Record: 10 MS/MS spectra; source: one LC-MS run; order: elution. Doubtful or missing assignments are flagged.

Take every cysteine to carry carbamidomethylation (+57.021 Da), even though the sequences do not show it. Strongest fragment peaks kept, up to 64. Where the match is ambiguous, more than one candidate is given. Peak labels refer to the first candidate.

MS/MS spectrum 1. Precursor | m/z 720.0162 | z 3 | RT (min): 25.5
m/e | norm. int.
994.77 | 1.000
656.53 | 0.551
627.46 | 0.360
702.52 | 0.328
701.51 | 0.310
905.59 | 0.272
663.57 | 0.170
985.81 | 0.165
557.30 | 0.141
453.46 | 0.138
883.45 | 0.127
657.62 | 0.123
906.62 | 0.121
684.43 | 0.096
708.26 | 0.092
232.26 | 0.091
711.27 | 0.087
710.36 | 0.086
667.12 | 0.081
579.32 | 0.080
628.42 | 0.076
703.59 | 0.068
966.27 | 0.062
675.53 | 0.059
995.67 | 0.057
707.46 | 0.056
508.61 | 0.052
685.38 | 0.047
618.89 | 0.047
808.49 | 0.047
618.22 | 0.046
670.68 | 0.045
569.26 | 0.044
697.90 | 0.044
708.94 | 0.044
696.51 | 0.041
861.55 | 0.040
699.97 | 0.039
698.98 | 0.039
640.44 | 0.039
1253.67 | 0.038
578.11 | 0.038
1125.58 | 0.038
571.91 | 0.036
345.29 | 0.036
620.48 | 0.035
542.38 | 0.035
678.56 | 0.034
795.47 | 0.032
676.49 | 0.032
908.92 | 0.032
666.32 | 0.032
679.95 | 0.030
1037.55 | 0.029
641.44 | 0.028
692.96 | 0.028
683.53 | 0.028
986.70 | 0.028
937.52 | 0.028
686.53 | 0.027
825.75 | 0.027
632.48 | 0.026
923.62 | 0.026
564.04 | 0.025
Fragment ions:
994.77	y20^2
627.46	b13^2
905.59	y9
663.57	y20^3
985.81	y20-18^2 or y20-17^2
453.46	y9^2 or b10-18^2
707.46	y7
808.49	y8
569.26	b7
1253.67	b13
1125.58	b12
620.48	y6
795.47	y15^2
908.92	y17^2
666.32	b8
937.52	y18^2
923.62	b10
Best candidate: AVGGGARPQESDQPTSQ(deam)GSVTK
Assignment confidence: 90%

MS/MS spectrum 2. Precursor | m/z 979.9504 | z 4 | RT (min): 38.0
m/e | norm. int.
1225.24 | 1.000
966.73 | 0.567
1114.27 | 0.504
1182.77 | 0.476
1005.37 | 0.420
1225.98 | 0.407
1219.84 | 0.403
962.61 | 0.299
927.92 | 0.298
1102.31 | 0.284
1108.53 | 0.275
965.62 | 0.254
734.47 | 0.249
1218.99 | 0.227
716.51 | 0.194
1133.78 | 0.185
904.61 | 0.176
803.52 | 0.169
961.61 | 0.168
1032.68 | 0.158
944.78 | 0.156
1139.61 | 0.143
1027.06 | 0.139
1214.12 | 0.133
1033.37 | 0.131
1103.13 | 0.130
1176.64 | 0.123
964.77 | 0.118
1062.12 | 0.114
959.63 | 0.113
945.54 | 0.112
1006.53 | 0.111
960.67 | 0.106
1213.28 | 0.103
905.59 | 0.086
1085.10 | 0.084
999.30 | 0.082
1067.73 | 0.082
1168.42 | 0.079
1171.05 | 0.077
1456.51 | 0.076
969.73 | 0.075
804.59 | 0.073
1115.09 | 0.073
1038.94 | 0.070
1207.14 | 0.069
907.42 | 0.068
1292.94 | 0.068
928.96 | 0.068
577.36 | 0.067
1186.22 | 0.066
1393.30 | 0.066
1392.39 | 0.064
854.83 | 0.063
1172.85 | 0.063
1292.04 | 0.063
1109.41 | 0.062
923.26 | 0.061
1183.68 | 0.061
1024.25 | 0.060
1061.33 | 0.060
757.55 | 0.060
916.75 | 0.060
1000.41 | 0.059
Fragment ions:
1225.24	b36^3
1114.27	y32^3
716.51	y6
1133.78	y10
904.61	y8
803.52	y7
1139.61	b34^3
905.59	y8 13C
1067.73	b32^3
1456.51	b29^2
804.59	y7 13C
577.36	b6
1392.39	b28^2
Best candidate: GDTSSEPTAGPVLHSDTSSHPTVAYSSNQTTSSQEQPK as its M+1 isotope
Assignment confidence: 80%
Alternative assignments: GDTSSEPTAGPVLHSDTSSHPTVAYSSN(deam)QTTSSQEQPK - 10%; other - 10%

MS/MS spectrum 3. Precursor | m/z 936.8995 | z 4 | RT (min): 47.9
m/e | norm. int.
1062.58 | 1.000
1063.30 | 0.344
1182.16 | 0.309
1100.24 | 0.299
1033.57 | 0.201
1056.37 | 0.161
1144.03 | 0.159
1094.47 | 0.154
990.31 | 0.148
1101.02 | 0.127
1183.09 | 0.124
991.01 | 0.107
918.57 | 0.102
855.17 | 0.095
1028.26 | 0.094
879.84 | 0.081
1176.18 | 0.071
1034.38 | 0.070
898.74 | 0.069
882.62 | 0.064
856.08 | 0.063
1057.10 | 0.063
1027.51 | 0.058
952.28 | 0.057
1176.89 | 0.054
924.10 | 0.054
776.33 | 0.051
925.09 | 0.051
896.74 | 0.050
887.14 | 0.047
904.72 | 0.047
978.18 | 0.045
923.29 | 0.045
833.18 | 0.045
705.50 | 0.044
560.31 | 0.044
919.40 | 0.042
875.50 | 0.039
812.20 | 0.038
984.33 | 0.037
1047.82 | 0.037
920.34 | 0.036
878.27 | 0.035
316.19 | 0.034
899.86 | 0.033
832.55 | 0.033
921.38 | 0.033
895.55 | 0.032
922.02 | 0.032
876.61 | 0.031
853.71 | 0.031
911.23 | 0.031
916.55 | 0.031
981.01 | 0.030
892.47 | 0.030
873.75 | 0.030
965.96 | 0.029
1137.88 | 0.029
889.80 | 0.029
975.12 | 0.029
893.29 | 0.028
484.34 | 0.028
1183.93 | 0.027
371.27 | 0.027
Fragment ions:
1062.58	y31^3
1182.16	y34^3
1100.24	y32^3
1033.57	y30^3
1056.37	y31-18^3
990.31	y29^3 or b29^3
855.17	y16^2
1028.26	y20^2
879.84	y26^3
560.31	b5
316.19	b3
Best candidate: AEDMLSEDTDADHGSDTGTSPPHLGTCGLATGEENR as its M+1 isotope
Assignment confidence: 98%

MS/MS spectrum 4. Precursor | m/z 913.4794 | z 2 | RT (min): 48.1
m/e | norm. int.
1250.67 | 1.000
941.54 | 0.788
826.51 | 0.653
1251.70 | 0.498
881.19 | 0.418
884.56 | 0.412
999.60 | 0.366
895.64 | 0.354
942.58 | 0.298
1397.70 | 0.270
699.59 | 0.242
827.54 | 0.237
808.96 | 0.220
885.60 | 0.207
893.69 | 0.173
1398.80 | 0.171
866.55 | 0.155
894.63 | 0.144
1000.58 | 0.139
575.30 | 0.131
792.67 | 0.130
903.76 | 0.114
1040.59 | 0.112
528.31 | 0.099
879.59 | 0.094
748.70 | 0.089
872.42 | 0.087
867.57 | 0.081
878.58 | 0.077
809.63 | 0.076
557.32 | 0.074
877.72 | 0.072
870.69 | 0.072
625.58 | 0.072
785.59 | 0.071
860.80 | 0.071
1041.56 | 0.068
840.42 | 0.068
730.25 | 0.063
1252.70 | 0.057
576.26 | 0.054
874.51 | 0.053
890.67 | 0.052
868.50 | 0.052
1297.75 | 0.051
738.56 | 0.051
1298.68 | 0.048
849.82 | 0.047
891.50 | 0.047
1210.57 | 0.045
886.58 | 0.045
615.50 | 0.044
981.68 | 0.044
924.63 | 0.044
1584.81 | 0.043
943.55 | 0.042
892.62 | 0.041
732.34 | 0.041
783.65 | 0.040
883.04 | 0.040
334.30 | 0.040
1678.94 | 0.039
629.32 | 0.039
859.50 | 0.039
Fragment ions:
1250.67	y12
941.54	y9
826.51	y8
1251.70	y12 13C
884.56	b8
999.60	b9
942.58	y9 13C
1397.70	y13
699.59	y13^2
827.54	y8 13C
885.60	b8 13C
1398.80	y13 13C
866.55	b8-18
1000.58	b9 13C
575.30	b5
792.67	y15^2
1040.59	y10
528.31	y5
867.57	b8-18 13C
557.32	b5-18
785.59	b7
1041.56	y10 13C
576.26	b5 13C
1297.75	b12
1298.68	b12 13C
1210.57	b11
615.50	y6
981.68	b9-18
924.63	y9-17
1678.94	b16
Best candidate: LQSVM(ox)PLVDPNSPVNAK as its M+1 isotope
Assignment confidence: 98%

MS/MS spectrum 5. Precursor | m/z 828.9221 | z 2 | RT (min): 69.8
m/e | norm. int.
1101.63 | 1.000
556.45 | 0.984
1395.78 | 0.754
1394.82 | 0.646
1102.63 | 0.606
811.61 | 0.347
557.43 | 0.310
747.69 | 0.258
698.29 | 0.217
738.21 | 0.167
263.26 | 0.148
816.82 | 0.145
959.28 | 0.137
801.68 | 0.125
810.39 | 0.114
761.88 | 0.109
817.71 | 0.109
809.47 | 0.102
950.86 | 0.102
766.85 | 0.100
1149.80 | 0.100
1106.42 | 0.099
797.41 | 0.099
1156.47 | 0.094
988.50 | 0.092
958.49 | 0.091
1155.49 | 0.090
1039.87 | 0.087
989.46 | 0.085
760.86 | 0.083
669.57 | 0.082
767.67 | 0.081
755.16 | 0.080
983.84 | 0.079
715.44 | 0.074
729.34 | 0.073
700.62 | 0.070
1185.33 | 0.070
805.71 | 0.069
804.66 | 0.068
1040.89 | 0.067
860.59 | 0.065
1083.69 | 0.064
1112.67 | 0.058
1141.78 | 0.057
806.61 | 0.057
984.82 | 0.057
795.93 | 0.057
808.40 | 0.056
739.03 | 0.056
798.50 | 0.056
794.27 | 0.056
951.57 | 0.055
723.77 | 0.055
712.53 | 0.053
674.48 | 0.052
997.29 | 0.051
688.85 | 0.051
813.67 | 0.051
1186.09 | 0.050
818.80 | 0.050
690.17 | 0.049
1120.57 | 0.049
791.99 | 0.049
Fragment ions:
1101.63	b10
556.45	y5
1394.82	b13
1102.63	b10 13C
557.43	y5 13C
263.26	y2
988.50	b9
669.57	y6
1083.69	b10-18
1112.67	y10
674.48	b6
Best candidate: DLQGMEGEKLPPVPF
Assignment confidence: 60%
Alternative assignments: other - 40%

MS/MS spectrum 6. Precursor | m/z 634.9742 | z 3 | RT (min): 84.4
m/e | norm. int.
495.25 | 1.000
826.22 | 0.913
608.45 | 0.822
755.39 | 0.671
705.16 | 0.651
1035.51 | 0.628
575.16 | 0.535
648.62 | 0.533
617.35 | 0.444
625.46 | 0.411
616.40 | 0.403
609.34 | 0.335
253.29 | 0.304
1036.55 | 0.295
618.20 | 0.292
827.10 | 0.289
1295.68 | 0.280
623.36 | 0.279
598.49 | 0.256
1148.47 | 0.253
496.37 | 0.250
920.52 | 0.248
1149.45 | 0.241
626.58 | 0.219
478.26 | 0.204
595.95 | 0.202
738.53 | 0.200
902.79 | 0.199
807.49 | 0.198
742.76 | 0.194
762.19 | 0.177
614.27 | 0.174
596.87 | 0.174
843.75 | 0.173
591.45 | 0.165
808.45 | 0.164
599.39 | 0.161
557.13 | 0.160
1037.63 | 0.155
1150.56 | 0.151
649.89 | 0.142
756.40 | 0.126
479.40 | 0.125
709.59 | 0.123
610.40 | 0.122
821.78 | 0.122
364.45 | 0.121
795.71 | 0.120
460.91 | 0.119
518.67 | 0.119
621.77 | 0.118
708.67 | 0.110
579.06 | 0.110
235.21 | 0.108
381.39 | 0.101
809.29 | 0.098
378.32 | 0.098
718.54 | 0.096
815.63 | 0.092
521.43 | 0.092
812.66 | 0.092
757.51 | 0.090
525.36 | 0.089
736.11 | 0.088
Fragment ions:
495.25	y4
826.22	b14^2
608.45	y5
755.39	y6
705.16	b12^2
1035.51	b9
575.16	b10^2
648.62	b11^2
609.34	y5 13C
253.29	y2
1036.55	b9 13C
1295.68	b11
598.49	y10^2
1148.47	b10
496.37	y4 13C
920.52	b8
478.26	y4-17
807.49	b7
762.19	b13^2
756.40	y6 13C
460.91	b8^2
235.21	y2-18
381.39	y3
378.32	y6^2
Best candidate: ISSCMEVLDLFLNQPH
Assignment confidence: 99%

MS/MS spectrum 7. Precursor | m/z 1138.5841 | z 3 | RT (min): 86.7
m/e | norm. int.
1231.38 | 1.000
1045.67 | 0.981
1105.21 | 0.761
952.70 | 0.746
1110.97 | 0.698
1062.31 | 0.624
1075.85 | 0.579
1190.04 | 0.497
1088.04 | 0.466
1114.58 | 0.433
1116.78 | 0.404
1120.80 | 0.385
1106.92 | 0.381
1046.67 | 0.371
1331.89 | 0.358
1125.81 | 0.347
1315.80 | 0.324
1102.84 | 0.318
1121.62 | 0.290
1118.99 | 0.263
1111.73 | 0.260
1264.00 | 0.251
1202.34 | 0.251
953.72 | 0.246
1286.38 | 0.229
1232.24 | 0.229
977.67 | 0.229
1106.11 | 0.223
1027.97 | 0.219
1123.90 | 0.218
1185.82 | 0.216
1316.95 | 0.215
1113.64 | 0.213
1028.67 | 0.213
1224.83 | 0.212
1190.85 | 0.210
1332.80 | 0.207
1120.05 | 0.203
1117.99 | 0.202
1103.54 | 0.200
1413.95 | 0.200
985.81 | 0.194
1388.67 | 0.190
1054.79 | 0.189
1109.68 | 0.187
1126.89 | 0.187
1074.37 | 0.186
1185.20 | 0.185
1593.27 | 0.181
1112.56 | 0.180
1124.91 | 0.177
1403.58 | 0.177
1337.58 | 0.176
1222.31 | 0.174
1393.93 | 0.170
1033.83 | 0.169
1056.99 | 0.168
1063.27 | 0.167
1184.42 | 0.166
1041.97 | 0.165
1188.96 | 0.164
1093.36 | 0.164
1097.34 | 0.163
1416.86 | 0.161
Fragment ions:
1114.58	b11
1106.92	b20^2
1331.89	y13
977.67	b18^2
1028.67	y10
1332.80	y13 13C
1337.58	y25^2
1041.97	b19^2
Best candidate: GIQSLQISEASKTDKHETEESSVVGLSSPELK
Assignment confidence: 15%
Alternative assignments: LLSPSEDPIPTLQEDFWINATPMETTTPLR as its M+1 isotope - 10%; other - 75%

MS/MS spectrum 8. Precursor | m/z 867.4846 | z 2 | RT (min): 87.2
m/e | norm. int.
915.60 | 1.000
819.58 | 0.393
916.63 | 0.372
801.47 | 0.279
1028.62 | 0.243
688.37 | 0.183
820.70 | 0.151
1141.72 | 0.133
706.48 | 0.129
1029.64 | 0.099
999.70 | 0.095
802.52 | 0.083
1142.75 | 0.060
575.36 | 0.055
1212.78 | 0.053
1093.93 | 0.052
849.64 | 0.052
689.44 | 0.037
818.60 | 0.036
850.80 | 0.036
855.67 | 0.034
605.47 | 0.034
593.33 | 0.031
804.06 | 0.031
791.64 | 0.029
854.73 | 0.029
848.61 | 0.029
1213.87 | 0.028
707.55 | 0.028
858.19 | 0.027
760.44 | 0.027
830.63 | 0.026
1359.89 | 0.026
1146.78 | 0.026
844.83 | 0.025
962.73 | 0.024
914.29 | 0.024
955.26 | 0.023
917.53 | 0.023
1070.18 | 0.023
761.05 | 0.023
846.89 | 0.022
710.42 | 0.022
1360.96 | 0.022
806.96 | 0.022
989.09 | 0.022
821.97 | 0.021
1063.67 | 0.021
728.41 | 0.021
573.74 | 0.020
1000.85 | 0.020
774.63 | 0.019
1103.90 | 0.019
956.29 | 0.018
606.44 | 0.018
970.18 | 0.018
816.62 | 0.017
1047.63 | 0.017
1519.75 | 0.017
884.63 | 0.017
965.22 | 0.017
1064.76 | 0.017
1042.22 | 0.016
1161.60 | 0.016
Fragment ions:
915.60	y9
819.58	b7
801.47	b7-18 or y8-17
1028.62	y10
688.37	b6-18
820.70	b7 13C
1141.72	y11
706.48	b6
1029.64	y10 13C
999.70	b9-18
1142.75	y11 13C
575.36	b5-18
1212.78	y12
818.60	y8
593.33	b5
791.64	a7
1213.87	y12 13C
707.55	b6 13C
1359.89	y13
1360.96	y13 13C
1000.85	b9-18 13C
Best candidate: TLCFALIPTALDALSK
Assignment confidence: 99%

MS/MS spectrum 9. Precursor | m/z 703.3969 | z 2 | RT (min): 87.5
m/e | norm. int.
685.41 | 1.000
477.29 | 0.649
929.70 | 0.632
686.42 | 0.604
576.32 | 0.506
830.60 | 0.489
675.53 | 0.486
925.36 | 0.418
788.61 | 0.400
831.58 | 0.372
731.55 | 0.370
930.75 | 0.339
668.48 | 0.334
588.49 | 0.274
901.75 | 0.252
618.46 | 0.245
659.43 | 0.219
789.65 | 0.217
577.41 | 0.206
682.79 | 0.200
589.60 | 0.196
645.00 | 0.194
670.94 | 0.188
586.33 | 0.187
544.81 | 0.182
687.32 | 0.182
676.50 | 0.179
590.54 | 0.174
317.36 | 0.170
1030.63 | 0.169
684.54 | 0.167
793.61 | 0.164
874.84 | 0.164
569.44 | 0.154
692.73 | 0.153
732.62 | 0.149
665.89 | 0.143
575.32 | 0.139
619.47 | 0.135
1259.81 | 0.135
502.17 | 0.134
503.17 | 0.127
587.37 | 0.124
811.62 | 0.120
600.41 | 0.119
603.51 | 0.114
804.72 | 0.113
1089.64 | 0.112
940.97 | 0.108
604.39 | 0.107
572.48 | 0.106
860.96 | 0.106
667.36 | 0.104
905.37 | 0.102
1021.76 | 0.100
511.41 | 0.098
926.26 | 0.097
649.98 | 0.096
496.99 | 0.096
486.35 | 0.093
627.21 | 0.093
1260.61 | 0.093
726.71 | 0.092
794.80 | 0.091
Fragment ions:
477.29	y4
929.70	b8
576.32	y5
830.60	b7
675.53	y6
788.61	y7
731.55	b6
930.75	b8 13C
901.75	y8
618.46	b5
789.65	y7 13C
577.41	y5 13C
676.50	y6 13C
317.36	y3
1030.63	y9
732.62	b6 13C
1259.81	b11
600.41	b5-18
1089.64	b9
1260.61	b11 13C
Best candidate: DLFELLVVCVAK
Assignment confidence: 99%

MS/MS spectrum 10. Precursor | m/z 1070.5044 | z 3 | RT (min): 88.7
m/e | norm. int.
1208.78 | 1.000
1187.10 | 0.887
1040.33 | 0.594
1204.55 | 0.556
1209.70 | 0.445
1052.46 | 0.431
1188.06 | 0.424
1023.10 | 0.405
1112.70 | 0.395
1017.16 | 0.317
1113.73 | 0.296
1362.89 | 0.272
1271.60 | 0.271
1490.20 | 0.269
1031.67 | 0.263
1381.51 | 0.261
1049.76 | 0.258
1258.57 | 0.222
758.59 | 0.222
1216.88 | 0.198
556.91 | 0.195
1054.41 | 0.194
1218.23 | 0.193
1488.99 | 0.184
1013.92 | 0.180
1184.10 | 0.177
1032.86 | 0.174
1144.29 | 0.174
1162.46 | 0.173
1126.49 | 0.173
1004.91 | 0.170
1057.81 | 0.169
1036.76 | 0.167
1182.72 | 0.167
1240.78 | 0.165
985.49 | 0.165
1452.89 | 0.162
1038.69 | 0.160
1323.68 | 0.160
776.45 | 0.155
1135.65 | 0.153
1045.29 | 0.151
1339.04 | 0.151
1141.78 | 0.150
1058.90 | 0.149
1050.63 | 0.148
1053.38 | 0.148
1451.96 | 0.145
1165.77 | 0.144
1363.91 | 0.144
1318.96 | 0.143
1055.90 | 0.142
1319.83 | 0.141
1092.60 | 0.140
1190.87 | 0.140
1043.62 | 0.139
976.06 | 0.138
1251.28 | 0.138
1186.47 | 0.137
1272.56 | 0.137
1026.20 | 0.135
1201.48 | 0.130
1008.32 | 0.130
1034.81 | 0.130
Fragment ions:
1040.33	b18-18^2
1112.70	y10
1113.73	y10 13C
1362.89	y24^2
1258.57	b11
758.59	y7
556.91	y10^2
1004.91	y18^2
1240.78	y11
1038.69	b9
776.45	b7
1190.87	b20^2
976.06	y17^2 or b17-18^2
1201.48	b10
Best candidate: GQWLSGFFDYGSFSEIM(ox)QPWAQTVVVGR as its M+1 isotope
Assignment confidence: 20%
Alternative assignments: GQWLSGFFDYGSFSEIM(ox)Q(deam)PWAQTVVVGR - 5%; other - 75%

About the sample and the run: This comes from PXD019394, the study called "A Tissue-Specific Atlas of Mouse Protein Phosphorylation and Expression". Sample origin: Mus musculus. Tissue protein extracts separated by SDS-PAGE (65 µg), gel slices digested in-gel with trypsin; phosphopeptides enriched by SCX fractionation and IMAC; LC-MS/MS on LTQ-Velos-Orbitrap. The sample: run type: fraction series; material: brain; extract: whole proteome, in-gel tryptic digest; fraction: 2. Protein cleavage by trypsin. Fragment ions were generated by CID. The fragment scans are low resolution (about ±0.5 m/z).